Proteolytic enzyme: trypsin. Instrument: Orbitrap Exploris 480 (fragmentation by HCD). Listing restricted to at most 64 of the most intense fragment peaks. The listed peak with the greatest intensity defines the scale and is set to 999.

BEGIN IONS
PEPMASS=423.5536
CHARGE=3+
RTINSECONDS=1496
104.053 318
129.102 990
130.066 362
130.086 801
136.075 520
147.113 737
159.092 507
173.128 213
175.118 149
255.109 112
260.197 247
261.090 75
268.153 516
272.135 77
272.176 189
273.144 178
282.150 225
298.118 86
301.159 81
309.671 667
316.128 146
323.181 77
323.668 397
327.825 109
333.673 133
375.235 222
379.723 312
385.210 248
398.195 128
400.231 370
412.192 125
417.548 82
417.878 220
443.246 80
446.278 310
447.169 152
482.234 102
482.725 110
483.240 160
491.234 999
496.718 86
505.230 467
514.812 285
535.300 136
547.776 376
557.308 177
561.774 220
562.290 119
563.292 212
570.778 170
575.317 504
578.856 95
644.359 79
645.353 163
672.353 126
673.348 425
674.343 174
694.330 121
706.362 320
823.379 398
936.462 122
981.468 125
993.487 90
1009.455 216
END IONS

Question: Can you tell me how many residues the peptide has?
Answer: A total of 9 residues.

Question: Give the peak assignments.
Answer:
129.102	y1-H2O
130.086	y1-NH3
147.113	y1
136.075	immonium Y
159.092	immonium W
575.317	y4
505.230	b7(2+)
823.379	b6
400.231	b3
706.362	y5
104.053	immonium M
446.278	y3
385.210	y8(3+)
260.197	y2
282.150	b4(2+)
417.878	precursor-NH3(3+)
561.774	b8(2+)
1009.455	b7
563.292	b4
273.144	b4-H2O(2+)
557.308	y4-H2O
447.169	int. MEW
316.128	int. EW
535.300	a4
412.192	b6(2+)
694.330	b5
255.109	b2-NH3
496.718	b7-NH3(2+)
298.118	int. EW-H2O
417.548	precursor-H2O(3+)
272.135	b2
261.090	int. ME

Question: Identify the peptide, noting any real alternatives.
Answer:
1. DRKYMEWLK (99%)